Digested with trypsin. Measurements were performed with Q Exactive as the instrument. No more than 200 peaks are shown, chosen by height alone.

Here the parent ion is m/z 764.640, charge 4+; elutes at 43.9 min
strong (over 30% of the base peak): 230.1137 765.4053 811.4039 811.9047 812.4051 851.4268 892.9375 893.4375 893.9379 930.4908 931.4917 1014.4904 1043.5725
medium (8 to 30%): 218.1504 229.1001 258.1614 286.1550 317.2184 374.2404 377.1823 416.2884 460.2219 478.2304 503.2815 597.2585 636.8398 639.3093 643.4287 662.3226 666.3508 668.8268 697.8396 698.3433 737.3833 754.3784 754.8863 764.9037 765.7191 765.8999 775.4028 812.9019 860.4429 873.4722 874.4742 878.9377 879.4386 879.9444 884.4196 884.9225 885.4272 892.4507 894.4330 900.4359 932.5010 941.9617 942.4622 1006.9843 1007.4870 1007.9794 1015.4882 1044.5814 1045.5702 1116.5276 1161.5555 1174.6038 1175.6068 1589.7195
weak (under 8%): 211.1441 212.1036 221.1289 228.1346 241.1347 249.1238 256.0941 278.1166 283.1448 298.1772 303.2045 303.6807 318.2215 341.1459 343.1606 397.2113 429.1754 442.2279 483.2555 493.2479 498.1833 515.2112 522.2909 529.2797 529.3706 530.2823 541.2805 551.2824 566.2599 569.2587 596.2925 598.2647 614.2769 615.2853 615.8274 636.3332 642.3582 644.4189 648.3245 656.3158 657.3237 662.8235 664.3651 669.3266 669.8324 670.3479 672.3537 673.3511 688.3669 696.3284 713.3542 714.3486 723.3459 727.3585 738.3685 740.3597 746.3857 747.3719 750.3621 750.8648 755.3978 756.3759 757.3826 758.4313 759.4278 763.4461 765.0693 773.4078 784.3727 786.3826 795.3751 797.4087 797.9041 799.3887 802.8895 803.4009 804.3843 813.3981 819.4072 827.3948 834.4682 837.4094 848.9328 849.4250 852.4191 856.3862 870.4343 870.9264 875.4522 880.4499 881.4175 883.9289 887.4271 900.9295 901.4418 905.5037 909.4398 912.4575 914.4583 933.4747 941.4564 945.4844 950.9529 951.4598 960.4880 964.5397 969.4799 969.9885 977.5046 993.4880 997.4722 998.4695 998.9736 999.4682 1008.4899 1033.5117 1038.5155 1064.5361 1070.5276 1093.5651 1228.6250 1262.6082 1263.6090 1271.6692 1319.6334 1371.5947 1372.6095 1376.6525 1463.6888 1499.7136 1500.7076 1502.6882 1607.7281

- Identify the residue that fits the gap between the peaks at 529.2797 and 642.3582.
  The interval measures 113.0785 and matches leucine or isoleucine (L/I), residue mass 113.0841.

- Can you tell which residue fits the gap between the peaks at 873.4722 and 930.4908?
  That is a gap of 57.0186, so it matches glycine (G) (residue mass 57.0215).

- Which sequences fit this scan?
    WVKDIEETQGHAINYPMIGDDNLVVAK (0.99)

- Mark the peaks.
  218.1504 is y2, 258.1614 is a2, 286.1550 is b2, 317.2184 is y3, 318.2215 is y3+i, 343.1606 is internal DNL, 416.2884 is y4, 442.2279 is internal DNLV, 522.2909 is y10^2, 529.2797 is b4, 529.3706 is y5, 530.2823 is b4+i, 541.2805 is b14^3, 636.3332 is y12^2, 636.8398 is y12^2+i, 642.3582 is b5, 662.3226 is b11^2, 662.8235 is b11^2+i, 697.8396 is b12^2, 698.3433 is b12^2+i, 754.3784 is b13^2, 754.8863 is b13^2+i, 758.4313 is y7, 759.4278 is y7+i, 802.8895 is b14-NH3^2, 811.4039 is b14^2, 811.9047 is b14^2+i, 812.4051 is b14^2+2i, 812.9019 is b14^2+3i, 873.4722 is y8, 874.4742 is y8+i, 881.4175 is y24^3, 883.9289 is b15-H2O^2, 884.4196 is b15-NH3^2, 884.9225 is b15-NH3^2+i, 885.4272 is b15-NH3^2+2i, 892.9375 is b15^2, 893.4375 is b15^2+i, 893.9379 is b15^2+2i, 894.4330 is b15^2+3i, 900.4359 is b7, 901.4418 is b7+i, 930.4908 is y9, 931.4917 is y9+i, 932.5010 is y9+2i, 941.4564 is b16^2, 941.9617 is b16^2+i, 942.4622 is b16^2+2i, 998.4695 is b17-NH3^2, 998.9736 is b17-NH3^2+i, 999.4682 is b17-NH3^2+2i, 1006.9843 is b17^2, 1007.4870 is b17^2+i, 1043.5725 is y10, 1044.5814 is y10+i, 1174.6038 is y11, 1175.6068 is y11+i, 1271.6692 is y12, 1376.6525 is b12-H2O

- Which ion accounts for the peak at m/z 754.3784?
  Ion: b13^2. m/z: 754.3784. Corresponds to the first 13 residues (WVKDIEETQGHAI), charge 2+.

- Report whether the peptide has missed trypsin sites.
  1, C-terminal to K3.